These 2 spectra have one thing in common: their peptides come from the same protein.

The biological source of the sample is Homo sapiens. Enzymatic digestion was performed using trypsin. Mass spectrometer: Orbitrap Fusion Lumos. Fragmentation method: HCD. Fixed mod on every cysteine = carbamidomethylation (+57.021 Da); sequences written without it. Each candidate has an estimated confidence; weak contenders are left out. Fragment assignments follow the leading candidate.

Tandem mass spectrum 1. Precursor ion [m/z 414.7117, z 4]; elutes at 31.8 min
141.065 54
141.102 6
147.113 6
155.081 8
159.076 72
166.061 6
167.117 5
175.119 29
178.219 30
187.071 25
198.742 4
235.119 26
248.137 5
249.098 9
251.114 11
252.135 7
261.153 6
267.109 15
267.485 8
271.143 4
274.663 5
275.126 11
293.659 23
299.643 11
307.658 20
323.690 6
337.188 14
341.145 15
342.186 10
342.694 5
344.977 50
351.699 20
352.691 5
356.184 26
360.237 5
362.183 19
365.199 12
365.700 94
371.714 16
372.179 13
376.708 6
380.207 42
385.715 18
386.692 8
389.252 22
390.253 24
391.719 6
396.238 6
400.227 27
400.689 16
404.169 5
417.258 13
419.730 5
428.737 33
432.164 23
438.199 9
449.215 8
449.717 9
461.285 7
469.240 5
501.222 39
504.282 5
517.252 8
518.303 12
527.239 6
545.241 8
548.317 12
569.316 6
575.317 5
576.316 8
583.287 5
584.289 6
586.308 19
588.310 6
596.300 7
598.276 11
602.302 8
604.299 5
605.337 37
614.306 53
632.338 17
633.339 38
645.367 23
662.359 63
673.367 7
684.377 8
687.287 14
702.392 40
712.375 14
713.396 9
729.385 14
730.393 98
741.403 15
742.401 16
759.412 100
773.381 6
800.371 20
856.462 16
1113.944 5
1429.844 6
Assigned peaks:
* 175.12 = y1
* 417.26 = y2
* 518.30 = y3
* 605.34 = y4
* 662.36 = y5
* 759.41 = y6
* 380.21 = y6^2
* 856.46 = y7
* 428.74 = y7^2
* 187.07 = b2
* 687.29 = b6
* 800.37 = b7
* 400.69 = b7^2
* 449.22 = b8^2
* 400.23 = y2-NH3
* 588.31 = y4-NH3
* 741.40 = y6-H2O
* 419.73 = y7-H2O^2
* 517.25 = b10-H2O^2
* 159.08 = a2
* 252.14 = int PPG
* 372.18 = int PHH
* 404.17 = int HHE
* 501.22 = int EPHH
* 614.31 = int PHHEL
* 449.72 = b8^2+i
Best hit: GEPHHELPPGSTK[GG]R, probability 99%

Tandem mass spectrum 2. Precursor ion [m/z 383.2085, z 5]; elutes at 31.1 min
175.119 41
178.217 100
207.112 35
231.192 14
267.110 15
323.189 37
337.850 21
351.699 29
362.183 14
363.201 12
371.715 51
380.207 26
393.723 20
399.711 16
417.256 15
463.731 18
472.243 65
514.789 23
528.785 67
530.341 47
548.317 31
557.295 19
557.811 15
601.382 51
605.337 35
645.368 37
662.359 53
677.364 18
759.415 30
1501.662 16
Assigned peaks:
* 175.12 = y1
* 417.26 = y2
* 605.34 = y4
* 662.36 = y5
* 759.42 = y6
* 380.21 = y6^2
* 677.36 = b6
* 472.24 = b8^2
* 528.79 = b9^2
* 463.73 = b8-NH3^2
Best hit: KKGEPHHELPPGSTK[GG]R, probability 98%

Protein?
Cellular tumor antigen p53 (TP53, P04637).

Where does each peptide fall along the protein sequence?
KKGEPHHELPPGSTKR (291-306), GEPHHELPPGSTKR (293-306).

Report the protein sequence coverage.
4% coverage, from 16 of 393 residues.